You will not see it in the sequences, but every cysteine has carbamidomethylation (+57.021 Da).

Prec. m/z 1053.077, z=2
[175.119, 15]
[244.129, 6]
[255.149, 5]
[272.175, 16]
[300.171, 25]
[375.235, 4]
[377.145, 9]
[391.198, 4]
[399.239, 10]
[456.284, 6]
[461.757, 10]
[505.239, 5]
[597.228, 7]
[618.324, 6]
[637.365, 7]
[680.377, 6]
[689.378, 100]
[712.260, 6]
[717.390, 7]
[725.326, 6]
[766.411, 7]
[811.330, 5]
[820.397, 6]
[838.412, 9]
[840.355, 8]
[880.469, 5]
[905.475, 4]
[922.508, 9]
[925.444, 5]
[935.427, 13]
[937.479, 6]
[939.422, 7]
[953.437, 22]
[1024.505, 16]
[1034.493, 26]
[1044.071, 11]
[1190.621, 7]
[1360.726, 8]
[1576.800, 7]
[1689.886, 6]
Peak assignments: 175.12 is y1 | 375.24 is y3 | 637.37 is y5 | 766.41 is y6 | 922.51 is y7 | 689.38 is y12++ | 300.17 is b2 | 399.24 is b3 | 1190.62 is y10-NH3 | 1360.73 is y12-NH3 | 680.38 is y12-H2O++ | 1576.80 is y14-NH3 | 1689.89 is y15-NH3 | 272.18 is a2 | 1044.07 is precursor-H2O++
Rank 1: WLVLTDGLGLDREYVISR
Match confidence: good
Formula: C96H153N25O28
Matched intensity: 53%
Bonds covered: 8 of 17

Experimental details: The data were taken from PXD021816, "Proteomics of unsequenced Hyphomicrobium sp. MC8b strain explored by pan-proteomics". Derived from Hyphomicrobium sp. MC8b. Sample details: strain: MC8b; material: cells; medium: mineral minimal medium; time: exponential phase; genome: PRJEB40967. Protease used: trypsin. The mass spectrometer used for acquisition was Q Exactive HF.